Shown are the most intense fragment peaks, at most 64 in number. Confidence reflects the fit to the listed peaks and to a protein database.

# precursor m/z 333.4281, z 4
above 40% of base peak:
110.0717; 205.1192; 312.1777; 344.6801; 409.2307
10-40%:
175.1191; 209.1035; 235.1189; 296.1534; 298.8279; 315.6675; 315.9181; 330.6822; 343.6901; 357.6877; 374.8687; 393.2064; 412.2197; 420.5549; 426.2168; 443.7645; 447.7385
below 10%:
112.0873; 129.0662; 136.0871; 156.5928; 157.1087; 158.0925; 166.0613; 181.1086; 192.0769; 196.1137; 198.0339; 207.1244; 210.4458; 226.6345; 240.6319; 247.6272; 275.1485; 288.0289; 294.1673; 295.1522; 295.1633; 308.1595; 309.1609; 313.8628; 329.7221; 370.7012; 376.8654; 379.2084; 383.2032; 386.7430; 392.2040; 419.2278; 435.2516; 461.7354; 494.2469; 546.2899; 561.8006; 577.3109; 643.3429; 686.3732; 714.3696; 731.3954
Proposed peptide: AHERPPPHPHR
Match confidence: almost certain, 99%
Molecular formula: C58H87N23O14; Precursor error: +2.3 ppm; Protein's organism: Homo sapiens; Neutral mass: 1329.683 Da; Order not fixed by the main ion series: E3-R4
Annotation: H immonium at 110.07 | R-NH3 immonium at 112.09 | y2++ at 156.59 | y1-H2O at 157.11 | y1-NH3 at 158.09 | y1 at 175.12 | a2 at 181.11 | y3++ at 205.12 | internal-PH-CO at 207.12 | b2 at 209.10 | internal-PH at 235.12 | b4++ at 247.63 | y2-H2O at 294.17 | y2-NH3 at 295.15 | b5++ at 296.15 | b8+++ at 308.16 | y2 at 312.18 | y10++++ at 315.67 | y10++++ isotope at 315.92 | b6++ at 344.68 | y6++ at 370.70 | y9+++ at 374.87 | internal-ERP at 383.20 | y3-NH3 at 392.20 | b7++ at 393.21 | y3 at 409.23 | y7++ at 419.23 | y10+++ at 420.55 | b8++ at 461.74 | b4 at 494.25 | y4 at 546.29 | y9++ at 561.80 | y5 at 643.34

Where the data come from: The sample is from Homo sapiens. The sample: strain: U2OS; material: cells; method: Q Exactive HF; fraction: F6. Proteins were subjected to digestion with trypsin. The method of fragmentation was HCD.